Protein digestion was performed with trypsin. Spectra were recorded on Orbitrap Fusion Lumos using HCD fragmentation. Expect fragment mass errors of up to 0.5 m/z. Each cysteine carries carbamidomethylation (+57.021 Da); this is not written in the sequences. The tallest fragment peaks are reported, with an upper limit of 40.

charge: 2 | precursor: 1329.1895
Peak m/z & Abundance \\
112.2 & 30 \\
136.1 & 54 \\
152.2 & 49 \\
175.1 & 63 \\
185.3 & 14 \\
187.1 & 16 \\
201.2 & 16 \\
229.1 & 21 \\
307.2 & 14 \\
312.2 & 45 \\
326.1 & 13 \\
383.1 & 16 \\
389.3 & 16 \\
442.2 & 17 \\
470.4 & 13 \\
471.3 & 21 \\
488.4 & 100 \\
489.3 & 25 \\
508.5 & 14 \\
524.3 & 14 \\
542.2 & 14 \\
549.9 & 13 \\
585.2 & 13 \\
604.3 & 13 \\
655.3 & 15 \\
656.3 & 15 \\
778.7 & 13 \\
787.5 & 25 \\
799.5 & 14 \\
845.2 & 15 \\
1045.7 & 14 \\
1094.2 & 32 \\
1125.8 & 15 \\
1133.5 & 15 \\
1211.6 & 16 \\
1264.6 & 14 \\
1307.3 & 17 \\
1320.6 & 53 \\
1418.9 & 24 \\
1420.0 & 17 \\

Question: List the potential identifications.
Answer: EVLEALANERNPLYEEIADVTIR [99%]

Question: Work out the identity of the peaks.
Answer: y1 175.1, y3 389.3, y4 488.4, y7 787.5, y9 1045.7, y12 1418.9, y14^2+ 845.2, y19^2+ 1094.2, b2 229.1, b4 471.3, b5 542.2, b6 655.3, b10 1125.8, y4-H2O 470.4, y6-H2O 656.3, b5-H2O 524.3, a2 201.2, a11 1211.6, parent-H2O^2+ 1320.6, Imm-Y 136.1, y4 isotope 489.3, y12 isotope 1420.0

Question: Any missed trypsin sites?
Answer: Yes; the enzyme missed 1, after R10.

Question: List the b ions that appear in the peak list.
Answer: b2, b4, b5, b6 and b10.